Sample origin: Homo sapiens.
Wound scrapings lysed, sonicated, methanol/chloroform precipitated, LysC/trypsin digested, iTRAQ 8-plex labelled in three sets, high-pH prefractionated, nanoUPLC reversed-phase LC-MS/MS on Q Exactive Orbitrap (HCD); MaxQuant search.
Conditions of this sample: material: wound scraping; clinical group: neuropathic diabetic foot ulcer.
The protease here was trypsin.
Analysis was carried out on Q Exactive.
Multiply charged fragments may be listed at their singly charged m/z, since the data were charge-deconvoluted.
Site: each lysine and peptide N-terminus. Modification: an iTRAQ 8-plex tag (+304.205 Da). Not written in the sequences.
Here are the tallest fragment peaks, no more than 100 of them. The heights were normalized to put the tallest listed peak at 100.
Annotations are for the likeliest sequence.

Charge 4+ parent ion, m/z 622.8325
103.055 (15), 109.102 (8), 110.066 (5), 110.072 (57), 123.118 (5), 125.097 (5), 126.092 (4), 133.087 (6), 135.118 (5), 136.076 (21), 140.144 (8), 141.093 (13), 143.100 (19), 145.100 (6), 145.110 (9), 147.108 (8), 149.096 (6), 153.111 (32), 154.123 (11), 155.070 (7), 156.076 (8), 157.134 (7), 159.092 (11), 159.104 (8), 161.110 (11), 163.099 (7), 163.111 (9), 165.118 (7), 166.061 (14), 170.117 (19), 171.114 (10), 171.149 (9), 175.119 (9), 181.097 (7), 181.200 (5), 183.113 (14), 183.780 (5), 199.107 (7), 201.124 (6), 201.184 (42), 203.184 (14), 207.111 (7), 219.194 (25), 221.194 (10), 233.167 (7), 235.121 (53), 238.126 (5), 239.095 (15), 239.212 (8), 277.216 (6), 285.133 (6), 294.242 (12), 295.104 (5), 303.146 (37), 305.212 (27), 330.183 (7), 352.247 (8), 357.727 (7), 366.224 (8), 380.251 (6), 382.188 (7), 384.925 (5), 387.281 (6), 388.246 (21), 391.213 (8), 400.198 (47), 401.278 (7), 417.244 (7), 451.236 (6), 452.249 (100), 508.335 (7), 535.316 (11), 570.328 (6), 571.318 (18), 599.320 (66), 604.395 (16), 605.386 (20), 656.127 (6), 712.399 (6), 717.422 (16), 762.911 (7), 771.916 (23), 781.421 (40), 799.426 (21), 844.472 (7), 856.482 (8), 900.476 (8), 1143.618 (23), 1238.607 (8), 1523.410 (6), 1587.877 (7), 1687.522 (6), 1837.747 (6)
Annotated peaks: 303.146 -> y(2)+ +HF; 400.198 -> y(3)+ +P; 771.916 -> y(10)++; 452.249 -> b(1)+ +M(ox); 599.320 -> b(2)+ +F; 712.399 -> b(3)+ +L; 799.426 -> b(4)+ +S; 285.133 -> y(2)-H2O+; 382.188 -> y(3)-H2O+; 762.911 -> y(10)-H2O++; 535.316 -> b(2)-CH4SO+; 781.421 -> b(4)-H2O+; 571.318 -> a(2)+; 110.072 -> H immonium; 136.076 -> Y immonium; 305.212 -> cleaved tag
ID: M(ox)FLSFPTTKTYFPHF (confident, 99%)
PTMs: oxidation on M1
Molecular formula: C107[13C]14H174N24[15N]2O28S
Theoretical neutral mass: 2487.3122 Da
Precursor error: -4.5 ppm
Observed mass: 2487.301 Da
Specificity: one end was not made by the enzyme
Order not shown by the fragments: P6-F12, H14-F15